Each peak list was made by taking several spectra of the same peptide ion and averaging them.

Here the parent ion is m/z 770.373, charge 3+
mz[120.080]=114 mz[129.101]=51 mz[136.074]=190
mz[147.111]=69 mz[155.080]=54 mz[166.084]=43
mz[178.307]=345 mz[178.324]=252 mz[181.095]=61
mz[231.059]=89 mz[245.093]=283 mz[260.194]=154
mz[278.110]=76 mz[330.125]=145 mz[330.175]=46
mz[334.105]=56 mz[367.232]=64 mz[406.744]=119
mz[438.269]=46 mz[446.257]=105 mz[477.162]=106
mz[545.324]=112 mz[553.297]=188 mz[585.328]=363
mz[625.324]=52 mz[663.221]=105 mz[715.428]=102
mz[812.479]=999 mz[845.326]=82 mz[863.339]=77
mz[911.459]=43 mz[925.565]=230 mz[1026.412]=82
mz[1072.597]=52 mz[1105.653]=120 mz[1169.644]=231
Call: DDVM[Oxidation]GESLYNPM[Oxidation]LPGIVADLK
Reliability: 0.99
Elemental formula: C100H161N23O35S2 | Theoretical neutral mass: 2308.0967 Da | Share of listed intensity explained: 81% | Species: Escherichia coli
Assignments: y1 (147.111), y2 (260.194), y4 (446.257), y5 (545.324), y7 (715.428), y8 (812.479), y8++ (406.744), y9 (925.565), y10 (1072.597), y11 (1169.644), y11++ (585.328), b2 (231.059), b3 (330.125), b4 (477.162), b6 (663.221), b8 (863.339), y1-H2O (129.101), y11-CH4SO (1105.653), b8-H2O (845.326), internal-PG (155.080), internal-PM[Oxidation] (245.093), internal-YN (278.110), internal-M[Oxidation]GE (334.105), internal-PGIV (367.232), internal-PGIVA (438.269), internal-PGIVAD (553.297), internal-PM[Oxidation]LPGI (625.324), immonium Y (136.074)

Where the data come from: Sample from Escherichia coli. For these spectra the fragmentation method was HCD.